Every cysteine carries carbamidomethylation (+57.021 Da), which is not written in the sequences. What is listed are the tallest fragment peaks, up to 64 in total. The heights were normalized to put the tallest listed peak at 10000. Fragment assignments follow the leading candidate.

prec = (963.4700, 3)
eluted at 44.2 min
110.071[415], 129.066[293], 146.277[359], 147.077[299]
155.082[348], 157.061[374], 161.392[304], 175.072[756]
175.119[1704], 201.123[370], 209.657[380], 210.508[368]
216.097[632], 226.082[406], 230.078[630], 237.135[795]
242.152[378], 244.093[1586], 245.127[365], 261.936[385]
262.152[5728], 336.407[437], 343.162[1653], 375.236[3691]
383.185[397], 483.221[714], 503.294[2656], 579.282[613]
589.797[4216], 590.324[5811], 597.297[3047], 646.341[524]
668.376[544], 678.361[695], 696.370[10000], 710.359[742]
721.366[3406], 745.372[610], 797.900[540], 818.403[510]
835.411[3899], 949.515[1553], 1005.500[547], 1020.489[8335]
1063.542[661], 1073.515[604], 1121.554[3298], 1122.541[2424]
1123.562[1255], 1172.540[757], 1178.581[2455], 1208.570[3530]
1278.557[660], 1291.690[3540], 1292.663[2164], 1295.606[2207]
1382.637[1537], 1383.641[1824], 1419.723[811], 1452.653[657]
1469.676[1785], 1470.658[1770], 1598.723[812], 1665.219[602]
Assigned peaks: 110.071 [imm H], 147.077 [a2], 155.082 [internal PG], 157.061 [b2-H2O], 175.072 [b2], 175.119 [y1], 201.123 [internal IS], 216.097 [internal QS], 230.078 [internal ND], 237.135 [internal VH], 242.152 [internal IQ], 244.093 [b3-H2O], 245.127 [y2-NH3], 262.152 [y2], 343.162 [b4-H2O], 375.236 [y3], 483.221 [internal PGVND], 503.294 [y4], 579.282 [b6-H2O], 589.797 [b12++], 590.324 [y5], 597.297 [b6], 646.341 [b13++], 668.376 [a7], 678.361 [b7-H2O], 696.370 [b7], 710.359 [b14++], 721.366 [y6], 745.372 [b15-NH3++], 835.411 [y7], 949.515 [b10], 1020.489 [y9], 1063.542 [b11], 1121.554 [y10], 1178.581 [b12], 1208.570 [y11], 1295.606 [y12], 1382.637 [y13], 1383.641 [y13 M+1], 1419.723 [b14], 1452.653 [y14-NH3], 1469.676 [y14]
First choice: SSSVVHVPGVNDIQSSSSTGQNMSQISR (0.99)
PTMs: none | Calculated mass: 2887.3730 Da | Explained intensity: 81% | Protein's organism: Homo sapiens | Precursor neutral mass: 2887.388 Da | Order not fixed by the main ion series: S3-H6, P8-V10, G20-Q21

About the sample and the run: In terms of species, the sample is from Homo sapiens. Fragmentation | HCD.